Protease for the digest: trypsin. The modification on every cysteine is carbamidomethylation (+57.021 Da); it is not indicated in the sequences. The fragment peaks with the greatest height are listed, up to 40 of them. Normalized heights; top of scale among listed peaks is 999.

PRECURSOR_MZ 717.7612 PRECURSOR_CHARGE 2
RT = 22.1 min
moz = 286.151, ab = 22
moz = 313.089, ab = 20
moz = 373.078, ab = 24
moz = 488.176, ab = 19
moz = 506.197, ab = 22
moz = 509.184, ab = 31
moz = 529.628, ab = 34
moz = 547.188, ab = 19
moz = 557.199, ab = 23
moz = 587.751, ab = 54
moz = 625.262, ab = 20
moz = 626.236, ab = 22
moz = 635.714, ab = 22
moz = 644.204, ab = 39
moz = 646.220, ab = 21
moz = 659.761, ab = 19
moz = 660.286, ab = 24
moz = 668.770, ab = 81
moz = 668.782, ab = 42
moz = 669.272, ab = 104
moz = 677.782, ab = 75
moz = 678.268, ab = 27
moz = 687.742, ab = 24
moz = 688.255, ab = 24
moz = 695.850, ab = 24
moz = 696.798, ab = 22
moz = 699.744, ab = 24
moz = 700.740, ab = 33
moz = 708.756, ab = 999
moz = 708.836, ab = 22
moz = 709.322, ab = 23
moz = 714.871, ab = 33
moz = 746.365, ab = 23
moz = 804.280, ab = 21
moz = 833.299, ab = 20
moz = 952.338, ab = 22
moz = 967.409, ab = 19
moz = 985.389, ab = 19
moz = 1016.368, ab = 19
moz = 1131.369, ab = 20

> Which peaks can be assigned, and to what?
708.756,precursor-H2O^2+
669.272,precursor-H3PO4^2+ 13C
668.770,precursor-H3PO4^2+
644.204,b4
373.078,internal Y[Phospho]E
286.151,b2
1131.369,b7
547.188,y3

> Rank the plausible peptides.
1. ERDY[Phospho]PFY[Phospho]ER (prob. 0.99)

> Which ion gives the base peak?
m/z 708.756 represents precursor-H2O^2+, namely the whole peptide after loss of water.

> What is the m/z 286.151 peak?
m/z 286.151 is identified as b2, representing the first 2 residues (ER), charge 1+.

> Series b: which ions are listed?
b2, b4 and b7.

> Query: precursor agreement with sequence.
m/z (calc) = 717.7600; error = +1.7 ppm.